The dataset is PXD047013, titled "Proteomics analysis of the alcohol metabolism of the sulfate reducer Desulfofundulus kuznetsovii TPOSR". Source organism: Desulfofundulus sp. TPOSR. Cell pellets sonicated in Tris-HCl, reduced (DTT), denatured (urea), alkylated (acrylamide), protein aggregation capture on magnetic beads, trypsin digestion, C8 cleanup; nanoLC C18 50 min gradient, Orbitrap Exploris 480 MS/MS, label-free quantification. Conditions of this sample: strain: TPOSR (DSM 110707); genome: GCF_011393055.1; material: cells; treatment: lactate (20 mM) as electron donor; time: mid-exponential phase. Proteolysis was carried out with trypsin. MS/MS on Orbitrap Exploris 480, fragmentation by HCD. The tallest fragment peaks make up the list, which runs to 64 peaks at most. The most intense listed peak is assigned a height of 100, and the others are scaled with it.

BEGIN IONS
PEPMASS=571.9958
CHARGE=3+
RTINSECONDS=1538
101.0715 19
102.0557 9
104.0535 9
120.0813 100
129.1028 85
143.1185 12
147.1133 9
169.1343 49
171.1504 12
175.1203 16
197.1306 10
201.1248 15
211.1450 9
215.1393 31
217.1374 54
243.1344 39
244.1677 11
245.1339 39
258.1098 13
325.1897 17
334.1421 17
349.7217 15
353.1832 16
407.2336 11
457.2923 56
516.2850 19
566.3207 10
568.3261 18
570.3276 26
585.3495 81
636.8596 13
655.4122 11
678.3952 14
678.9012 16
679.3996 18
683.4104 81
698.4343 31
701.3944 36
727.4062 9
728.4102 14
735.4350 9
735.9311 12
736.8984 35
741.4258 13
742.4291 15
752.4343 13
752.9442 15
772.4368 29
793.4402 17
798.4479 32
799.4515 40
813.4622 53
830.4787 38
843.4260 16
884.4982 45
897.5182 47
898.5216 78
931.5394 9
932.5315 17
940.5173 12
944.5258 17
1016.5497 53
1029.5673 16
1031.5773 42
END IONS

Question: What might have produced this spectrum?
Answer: KLAEAGIFADIQGRPK
Estimated confidence: secure, 99%

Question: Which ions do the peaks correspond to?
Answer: 120.08 (F immonium), 129.10 (y1-H2O), 683.41 (b7), 585.35 (y5), 457.29 (y4), 813.46 (y7), 1016.55 (b10), 884.50 (y8), 1031.58 (y9), 830.48 (b8), 736.90 (y14^2), 698.43 (y6), 570.33 (b6), 516.29 (y9^2), 101.07 (Q immonium), 568.33 (y5-NH3), 334.14 (internal FAD), 793.44 (y15^2), 349.72 (y6^2), 636.86 (y12^2), 258.11 (internal EAG), 407.23 (y7^2), 655.41 (a7), 244.17 (y2), 566.32 (prec-NH3^3), 147.11 (y1), 727.41 (b14-NH3^2), 102.06 (E immonium)

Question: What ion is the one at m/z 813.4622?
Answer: m/z 813.4622 is labelled y7, which refers to the last 7 residues (DIQGRPK), charge 1+.

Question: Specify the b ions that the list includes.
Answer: b6, b7, b8 and b10.

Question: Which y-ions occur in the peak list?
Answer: y1, y2, y4, y5, y6, y7, y8, y9, y12, y14 and y15.

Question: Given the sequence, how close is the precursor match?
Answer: m/z (calc) = 571.9931; error = +4.8 ppm.